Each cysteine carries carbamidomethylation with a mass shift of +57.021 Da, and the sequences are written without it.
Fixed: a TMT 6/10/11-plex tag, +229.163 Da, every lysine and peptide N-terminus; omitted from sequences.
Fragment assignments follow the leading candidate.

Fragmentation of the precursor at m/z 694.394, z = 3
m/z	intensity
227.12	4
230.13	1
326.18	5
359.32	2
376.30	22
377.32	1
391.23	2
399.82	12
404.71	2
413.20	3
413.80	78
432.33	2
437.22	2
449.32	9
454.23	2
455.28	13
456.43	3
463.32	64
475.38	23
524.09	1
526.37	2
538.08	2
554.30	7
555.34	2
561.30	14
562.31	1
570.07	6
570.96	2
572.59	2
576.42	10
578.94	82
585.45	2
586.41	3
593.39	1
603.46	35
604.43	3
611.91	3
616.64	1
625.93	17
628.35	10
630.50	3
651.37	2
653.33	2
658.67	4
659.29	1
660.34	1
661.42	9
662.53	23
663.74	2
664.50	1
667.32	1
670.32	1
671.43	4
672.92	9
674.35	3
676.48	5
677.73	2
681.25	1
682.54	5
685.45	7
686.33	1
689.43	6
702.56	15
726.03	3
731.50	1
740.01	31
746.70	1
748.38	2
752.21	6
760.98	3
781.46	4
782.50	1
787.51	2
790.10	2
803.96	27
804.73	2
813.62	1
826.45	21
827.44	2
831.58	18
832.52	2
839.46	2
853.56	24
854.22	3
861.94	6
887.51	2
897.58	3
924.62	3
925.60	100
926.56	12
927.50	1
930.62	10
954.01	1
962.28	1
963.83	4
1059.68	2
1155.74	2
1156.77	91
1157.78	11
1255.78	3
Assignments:
376.30,y1 +K
475.38,y2 +V
603.46,y3 +Q
702.56,y4 +V
831.58,y5 +E
930.62,y6 +V
1059.68,y7 +E
1156.77,y8 +P
578.94,y8^2+
1255.78,y9 +V
628.35,y9^2+
760.98,y11^2+ +QH
561.30,b3 +TTE
689.43,b4 +Q
826.45,b5 +H
413.80,b5^2+
925.60,b6 +V
463.32,b6^2+
576.42,b8^2+ +PE
625.93,b9^2+ +V
740.01,b11^2+ +EV
803.96,b12^2+ +Q
853.56,b13^2+ +V
359.32,y1-17
586.41,y3-17
685.45,y4-17
671.43,b4-18
661.42,a4
897.58,a6
377.32,y1 isotope
562.31,b3 isotope
604.43,y3 isotope
686.33,y4-17 isotope
827.44,b5 isotope
832.52,y5 isotope
926.56,b6 isotope
1157.78,y8 isotope
ID: TTEQHVPEVEVQVK (confident)
Modified residues: only the fixed ones; Matched intensity: 79%; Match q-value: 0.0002; Species: Homo sapiens; Stretches of unproven order: T1-E3

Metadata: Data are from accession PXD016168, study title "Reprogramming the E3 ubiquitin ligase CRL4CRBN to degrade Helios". This sample is of Homo sapiens origin. Conditions of this sample: run type: fraction series; strain: Jurkat; material: cells; health: T-cell acute lymphoblastic leukemia cell line; time: 4 hours; tmt channels: vehicle (DMSO) x3, ALV1 1 µM, ALV2 1 µM; fraction: 15. The protease used was trypsin. Setup: Orbitrap Fusion Lumos, CID. Fragment tolerance: 0.5 m/z.